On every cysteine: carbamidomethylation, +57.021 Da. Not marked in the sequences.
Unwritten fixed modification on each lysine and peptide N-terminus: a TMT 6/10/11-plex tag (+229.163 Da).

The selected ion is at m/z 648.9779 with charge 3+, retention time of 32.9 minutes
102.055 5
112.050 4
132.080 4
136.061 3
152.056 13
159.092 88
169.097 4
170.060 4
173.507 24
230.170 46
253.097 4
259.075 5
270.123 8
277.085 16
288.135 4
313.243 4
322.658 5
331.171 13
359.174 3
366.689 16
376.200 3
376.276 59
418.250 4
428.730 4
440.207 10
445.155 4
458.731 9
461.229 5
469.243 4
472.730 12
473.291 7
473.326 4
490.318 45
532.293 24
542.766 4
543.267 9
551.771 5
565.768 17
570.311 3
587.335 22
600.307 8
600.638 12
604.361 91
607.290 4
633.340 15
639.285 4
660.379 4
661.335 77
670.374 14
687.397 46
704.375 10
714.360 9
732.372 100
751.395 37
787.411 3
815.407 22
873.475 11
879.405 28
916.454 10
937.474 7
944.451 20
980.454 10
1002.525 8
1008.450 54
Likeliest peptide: STNEAM(+15.99)EWM(+15.99)NNK
Conf.: 0.99
Calculated monoisotopic mass: 1943.9123 Da; Mass error: -0.2 ppm; Bonds covered: 10 of 11; Source protein: Heat shock 70 kDa protein 4 (HSPA4, P34932); Location: 737-748; Residues the ladder does not order: S1-T2
Assignments: 376.276 = y1 +K, 490.318 = y2 +N, 604.361 = y3 +N, 751.395 = y4 +M(+15.99), 376.200 = y4++, 937.474 = y5 +W, 469.243 = y5++, 418.250 = b2 +ST, 532.293 = b3 +N, 661.335 = b4 +E, 732.372 = b5 +A, 879.405 = b6 +M(+15.99), 1008.450 = b7 +E, 473.291 = y2-NH3, 587.335 = y3-NH3, 687.397 = y4-CH4SO, 873.475 = y5-CH4SO, 1002.525 = y6-CH4SO, 714.360 = b5-H2O, 815.407 = b6-CH4SO, 944.451 = b7-CH4SO, 633.340 = a4, 704.375 = a5, 980.454 = a7, 259.075 = internal-M(+15.99)E-H2O, 277.085 = internal-M(+15.99)E, 102.055 = immonium E, 159.092 = immonium W, 230.170 = intact tag

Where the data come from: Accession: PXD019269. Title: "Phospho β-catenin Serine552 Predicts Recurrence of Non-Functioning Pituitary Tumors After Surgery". Sample origin: Homo sapiens. Sample conditions: material: pituitary tumour tissue; clinical group: non-functioning pituitary tumour; extract: TiO2 phosphopeptide enrichment; tmt channels: non-invasive/non-recurrent (126), invasive (127, 129), recurrent (130); fraction: bRPLC fraction 9. Proteolysis was carried out with trypsin. Mass spectrometer: LTQ Orbitrap. Fragmentation method: HCD.